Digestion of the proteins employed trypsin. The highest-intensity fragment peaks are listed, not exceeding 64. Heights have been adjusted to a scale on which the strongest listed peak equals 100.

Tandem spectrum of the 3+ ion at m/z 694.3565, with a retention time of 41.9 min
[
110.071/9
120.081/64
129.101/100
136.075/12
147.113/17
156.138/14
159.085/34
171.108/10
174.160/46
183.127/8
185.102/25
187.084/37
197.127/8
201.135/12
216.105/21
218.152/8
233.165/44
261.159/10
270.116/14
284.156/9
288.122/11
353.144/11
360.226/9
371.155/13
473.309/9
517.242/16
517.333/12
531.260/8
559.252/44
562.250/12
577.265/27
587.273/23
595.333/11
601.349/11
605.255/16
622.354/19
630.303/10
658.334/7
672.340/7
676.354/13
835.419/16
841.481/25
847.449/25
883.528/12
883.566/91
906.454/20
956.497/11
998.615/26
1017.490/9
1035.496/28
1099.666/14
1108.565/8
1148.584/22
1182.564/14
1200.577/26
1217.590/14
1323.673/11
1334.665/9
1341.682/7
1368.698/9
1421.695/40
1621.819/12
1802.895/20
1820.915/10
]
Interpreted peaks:
147.11,y1 +K
218.15,y2 +A
835.42,y8
906.45,y9 +A
1035.50,y10 +E
1148.58,y11 +I
1334.67,y12 +W
1421.70,y13 +S
1621.82,y15 +TV
1820.92,y17 +QA
261.16,b2 +FI
1017.49,y10-18
1802.90,y17-18
233.17,a2
120.08,imm. F
Proposed sequence: FIQATVSWIEAGDKETSAK [0.99]
Mods: none; Calculated mass: 2080.0477 Da; Precursor error: -0.0 ppm; Explained intensity: 26%; Bond coverage: 10 of 18; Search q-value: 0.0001; Precursor neutral mass: 2080.048 Da; Residues the ladder does not order: F1-I2, Q3-A4, T5-V6, G12-S17